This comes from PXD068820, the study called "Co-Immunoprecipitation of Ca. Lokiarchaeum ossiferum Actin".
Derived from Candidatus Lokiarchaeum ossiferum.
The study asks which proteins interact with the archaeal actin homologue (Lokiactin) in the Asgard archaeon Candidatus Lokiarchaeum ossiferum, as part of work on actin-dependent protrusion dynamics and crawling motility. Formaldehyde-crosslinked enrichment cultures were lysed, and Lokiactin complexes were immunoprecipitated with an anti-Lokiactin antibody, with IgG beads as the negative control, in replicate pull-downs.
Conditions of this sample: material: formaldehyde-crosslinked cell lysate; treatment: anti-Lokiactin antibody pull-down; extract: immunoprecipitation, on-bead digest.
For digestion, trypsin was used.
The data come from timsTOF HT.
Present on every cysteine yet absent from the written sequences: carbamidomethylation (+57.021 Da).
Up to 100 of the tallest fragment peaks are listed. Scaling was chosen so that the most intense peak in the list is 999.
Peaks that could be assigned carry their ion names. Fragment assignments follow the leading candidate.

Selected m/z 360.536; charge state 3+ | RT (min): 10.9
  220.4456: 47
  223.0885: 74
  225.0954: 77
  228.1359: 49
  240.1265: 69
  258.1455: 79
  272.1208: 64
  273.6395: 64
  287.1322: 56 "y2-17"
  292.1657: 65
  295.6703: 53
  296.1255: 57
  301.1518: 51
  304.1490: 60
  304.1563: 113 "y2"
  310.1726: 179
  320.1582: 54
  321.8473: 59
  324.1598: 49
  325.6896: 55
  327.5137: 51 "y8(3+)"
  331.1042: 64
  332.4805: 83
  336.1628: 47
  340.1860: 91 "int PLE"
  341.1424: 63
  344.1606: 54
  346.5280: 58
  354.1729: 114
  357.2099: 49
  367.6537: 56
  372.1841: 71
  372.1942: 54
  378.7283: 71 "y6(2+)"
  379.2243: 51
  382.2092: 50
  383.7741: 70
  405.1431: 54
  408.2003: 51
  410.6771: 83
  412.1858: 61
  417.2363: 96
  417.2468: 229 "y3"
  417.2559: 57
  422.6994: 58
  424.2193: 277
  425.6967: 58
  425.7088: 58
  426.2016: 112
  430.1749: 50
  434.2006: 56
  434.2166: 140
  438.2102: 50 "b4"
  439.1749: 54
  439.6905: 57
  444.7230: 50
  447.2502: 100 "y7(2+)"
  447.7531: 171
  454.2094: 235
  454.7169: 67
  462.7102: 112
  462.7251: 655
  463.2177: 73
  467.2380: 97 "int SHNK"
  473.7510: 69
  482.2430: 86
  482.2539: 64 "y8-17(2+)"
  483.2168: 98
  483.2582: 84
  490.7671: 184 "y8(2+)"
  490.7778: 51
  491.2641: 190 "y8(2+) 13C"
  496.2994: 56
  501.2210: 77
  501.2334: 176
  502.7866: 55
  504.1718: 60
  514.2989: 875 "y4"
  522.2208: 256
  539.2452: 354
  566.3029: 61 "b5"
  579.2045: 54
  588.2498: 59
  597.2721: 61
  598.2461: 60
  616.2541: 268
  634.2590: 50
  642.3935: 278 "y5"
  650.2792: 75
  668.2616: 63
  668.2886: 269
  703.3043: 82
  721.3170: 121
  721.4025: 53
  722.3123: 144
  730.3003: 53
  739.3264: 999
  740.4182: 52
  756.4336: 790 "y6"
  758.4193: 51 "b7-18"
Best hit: VSHNKPLER
Confidence: almost certain, 99%
Competing matches: n/a
Modified residues: none | Elemental formula: C46H78N16O14 | Share of listed intensity explained: 28% | Protein match: CoB--CoM heterodisulfide reductase iron-sulfur subunit A (NEF87_002030, A0ABY6HQG4) | Measured neutral mass: 1078.586 Da | Stretches of unproven order: E8-R9